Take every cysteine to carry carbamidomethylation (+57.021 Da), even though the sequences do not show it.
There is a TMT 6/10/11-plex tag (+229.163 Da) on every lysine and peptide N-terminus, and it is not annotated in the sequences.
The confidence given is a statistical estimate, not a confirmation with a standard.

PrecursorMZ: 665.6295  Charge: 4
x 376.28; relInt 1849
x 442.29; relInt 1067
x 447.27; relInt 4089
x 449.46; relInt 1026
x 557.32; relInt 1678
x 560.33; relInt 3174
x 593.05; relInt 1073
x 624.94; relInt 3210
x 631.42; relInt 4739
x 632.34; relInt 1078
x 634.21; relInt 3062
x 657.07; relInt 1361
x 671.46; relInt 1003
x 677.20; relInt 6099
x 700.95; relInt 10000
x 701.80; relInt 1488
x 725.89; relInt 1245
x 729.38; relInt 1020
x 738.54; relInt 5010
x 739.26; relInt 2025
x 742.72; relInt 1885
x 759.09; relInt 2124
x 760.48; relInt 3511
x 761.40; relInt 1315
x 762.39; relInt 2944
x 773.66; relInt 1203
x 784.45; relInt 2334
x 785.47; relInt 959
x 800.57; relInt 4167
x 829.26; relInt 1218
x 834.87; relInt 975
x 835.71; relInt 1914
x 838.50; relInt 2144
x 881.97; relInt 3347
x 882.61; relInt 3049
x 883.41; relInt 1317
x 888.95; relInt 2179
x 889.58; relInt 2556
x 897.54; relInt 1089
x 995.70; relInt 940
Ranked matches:
- VNNLNVTEEKYHEALAK 99%
Elemental formula: C110[13C]12H198N27[15N]3O35
Matched intensity: 59%
Source protein: Superoxide dismutase [Mn], mitochondrial (Sod2, P07895)
Residues: 59-75
Protein's organism: Rattus norvegicus
Peptide ends: one end was not made by the enzyme
Matched peaks: {"376.28": "y1", "447.27": "y2", "560.33": "y3", "631.42": "y4", "760.48": "y5", "897.54": "y6", "449.46": "y6(2+)", "838.50": "y10(2+)", "888.95": "y11(2+)", "995.70": "y13(2+)", "557.32": "b3", "784.45": "b5", "800.57": "b10(2+)", "881.97": "b11(2+)", "634.21": "b12(3+)", "677.20": "b13(3+)", "738.54": "b15(3+)", "762.39": "b16(3+)", "632.34": "y4 M+1", "761.40": "y5 M+1", "785.47": "b5 M+1"}

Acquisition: The sample comes from Rattus norvegicus. Recorded for this sample: strain: Han Wistar (RjHan:WI); time: 12 weeks on diet; diet: CDAA and CSAA animals mixed in one TMT plex. Peptides were generated by digestion with trypsin. Mass spectrometer: Orbitrap Fusion Lumos. Fragmentation method: CID. Fragment tolerance: 0.5 m/z.